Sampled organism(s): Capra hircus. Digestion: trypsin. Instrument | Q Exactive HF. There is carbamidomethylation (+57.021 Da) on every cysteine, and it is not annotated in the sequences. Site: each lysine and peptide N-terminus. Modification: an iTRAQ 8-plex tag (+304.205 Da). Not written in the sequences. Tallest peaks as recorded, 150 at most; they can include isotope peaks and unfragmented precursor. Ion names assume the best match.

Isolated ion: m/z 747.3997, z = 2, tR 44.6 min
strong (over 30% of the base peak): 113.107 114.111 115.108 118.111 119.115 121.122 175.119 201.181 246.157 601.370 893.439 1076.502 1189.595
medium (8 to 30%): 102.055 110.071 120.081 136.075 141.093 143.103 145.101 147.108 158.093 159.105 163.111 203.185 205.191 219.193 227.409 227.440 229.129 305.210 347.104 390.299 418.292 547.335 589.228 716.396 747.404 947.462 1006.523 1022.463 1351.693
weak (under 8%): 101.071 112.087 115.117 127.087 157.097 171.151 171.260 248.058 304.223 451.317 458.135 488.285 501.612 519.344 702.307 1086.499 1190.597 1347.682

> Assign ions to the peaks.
{"175.119": "y1 +R", "246.157": "y2 +A", "488.285": "y4 +LE", "601.370": "y5 +L", "716.396": "y6 +D", "947.462": "y8 +CA", "1076.502": "y9 +E", "418.292": "b1 +L", "547.335": "b2 +E", "893.439": "b5 +CAD", "1006.523": "b6 +L", "158.093": "y1-NH3", "229.129": "y2-NH3", "390.299": "a1", "519.344": "a2", "747.404": "parent++", "347.104": "int CAD", "102.055": "imm. E", "112.087": "imm. R-NH3", "113.107": "reporter ion", "114.111": "reporter ion", "115.108": "reporter ion", "115.117": "reporter ion", "118.111": "reporter ion", "119.115": "reporter ion", "121.122": "reporter ion"}

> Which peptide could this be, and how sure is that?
{"LECADLLEAR": "99%"}

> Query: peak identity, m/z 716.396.
Peak m/z 716.396 -> y6: the last 6 residues (DLLEAR), charge 1+.